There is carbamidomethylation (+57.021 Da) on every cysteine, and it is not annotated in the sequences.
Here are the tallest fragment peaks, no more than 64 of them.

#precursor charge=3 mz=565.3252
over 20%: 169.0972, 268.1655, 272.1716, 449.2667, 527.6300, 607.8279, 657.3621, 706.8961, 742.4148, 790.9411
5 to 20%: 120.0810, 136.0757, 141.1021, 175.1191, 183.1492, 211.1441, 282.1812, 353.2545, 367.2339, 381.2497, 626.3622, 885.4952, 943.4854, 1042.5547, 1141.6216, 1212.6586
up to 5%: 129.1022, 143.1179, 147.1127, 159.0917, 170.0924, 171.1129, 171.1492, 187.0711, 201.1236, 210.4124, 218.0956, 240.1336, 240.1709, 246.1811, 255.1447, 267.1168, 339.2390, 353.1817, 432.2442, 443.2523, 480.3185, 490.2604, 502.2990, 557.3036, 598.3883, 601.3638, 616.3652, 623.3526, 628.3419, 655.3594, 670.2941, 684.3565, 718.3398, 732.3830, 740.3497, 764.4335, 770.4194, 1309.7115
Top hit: LPAVVTTDLRLNEPR
Estimated probability: 0.99
Modified residues: none; Molecular formula: C74H128N22O23; Calculated mass: 1692.9523 Da; Precursor error: +0.9 ppm; Share of listed intensity explained: 80%; Bonds covered: 10 of 14; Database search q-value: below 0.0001; From protein: Electron transfer flavoprotein subunit beta (fixA, Q0KDG0); Protein positions: 170-184; Organism: Cupriavidus necator; Observed mass: 1692.954 Da; Order not fixed by the main ion series: T7-D8, L9-R10, L11-E13
Interpreted peaks: [(141.1021, "internal-PA-CO"), (143.1179, "internal-AV-CO"), (169.0972, "internal-PA"), (171.1129, "internal-AV"), (175.1191, "y1"), (183.1492, "a2"), (201.1236, "internal-VT"), (211.1441, "b2"), (255.1447, "y2-NH3"), (268.1655, "internal-PAV"), (272.1716, "y2"), (282.1812, "b3"), (353.2545, "a4"), (367.2339, "internal-PAVV"), (381.2497, "b4"), (449.2667, "y7²⁺"), (480.3185, "b5"), (527.6300, "y14³⁺"), (557.3036, "y9²⁺"), (607.8279, "y10²⁺"), (628.3419, "y5"), (657.3621, "y11²⁺"), (706.8961, "y12²⁺"), (742.4148, "y13²⁺"), (790.9411, "y14²⁺")]

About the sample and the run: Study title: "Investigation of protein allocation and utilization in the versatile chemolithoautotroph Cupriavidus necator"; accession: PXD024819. Sample organism: Cupriavidus necator H16. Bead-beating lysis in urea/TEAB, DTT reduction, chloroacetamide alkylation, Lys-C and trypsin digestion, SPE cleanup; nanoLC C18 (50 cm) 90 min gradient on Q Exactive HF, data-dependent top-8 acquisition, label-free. Sample conditions: strain: H16 (DSM 428); genome: GCA_000009285.2; material: whole cells; setting: chemostat steady state; medium: minimal medium, ammonium limitation (fructose carbon source); dilution rate: 0.20 per hour. The digest was prepared with trypsin. Instrument: Q Exactive HF; fragmentation: HCD.